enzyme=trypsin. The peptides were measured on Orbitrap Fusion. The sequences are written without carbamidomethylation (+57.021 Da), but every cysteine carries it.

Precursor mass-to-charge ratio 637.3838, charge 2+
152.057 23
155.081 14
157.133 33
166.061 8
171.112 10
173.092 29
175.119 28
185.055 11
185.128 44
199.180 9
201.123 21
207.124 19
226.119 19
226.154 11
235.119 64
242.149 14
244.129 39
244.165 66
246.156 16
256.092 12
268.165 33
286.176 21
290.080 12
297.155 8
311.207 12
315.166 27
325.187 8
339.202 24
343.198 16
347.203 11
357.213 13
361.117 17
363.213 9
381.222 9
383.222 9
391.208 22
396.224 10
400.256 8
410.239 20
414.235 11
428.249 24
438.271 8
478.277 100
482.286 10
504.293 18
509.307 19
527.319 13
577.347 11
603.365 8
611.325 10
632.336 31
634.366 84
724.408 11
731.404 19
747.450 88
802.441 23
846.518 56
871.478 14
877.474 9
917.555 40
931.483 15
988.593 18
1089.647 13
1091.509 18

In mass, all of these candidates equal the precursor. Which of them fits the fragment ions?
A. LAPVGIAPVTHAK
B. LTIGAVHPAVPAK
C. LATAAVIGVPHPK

The answer is C. Ion matches (b and y): 3 for A, 0 for B and 15 for C.

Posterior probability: 99%
Matched peaks: 244.165 y2 +PK; 381.222 y3 +H; 478.277 y4 +P; 577.347 y5 +V; 634.366 y6 +G; 747.450 y7 +I; 846.518 y8 +V; 917.555 y9 +A; 988.593 y10 +A; 1089.647 y11 +T; 185.128 b2 +LA; 286.176 b3 +T; 357.213 b4 +A; 428.249 b5 +A; 527.319 b6 +V; 226.154 y2-H2O; 363.213 y3-H2O; 268.165 b3-H2O; 339.202 b4-H2O; 410.239 b5-H2O; 509.307 b6-H2O; 157.133 a2; 400.256 a5; 155.081 internal-AT-H2O; 171.112 internal-AV; 173.092 internal-AT; 207.124 internal-PH-CO; 226.119 internal-ATA-H2O; 235.119 internal-PH; 242.149 internal-AAV; 244.129 internal-ATA; 315.166 internal-ATAA; 343.198 internal-TAAV; 391.208 internal-GVPH
Probable co-eluting peptide: AICEAVGIDATR, 2+, precursor 638.32. Ions: 175.119 y1; 347.203 y3; 632.336 y6; 731.404 y7; 802.441 y8; 931.483 y9; 1091.509 y10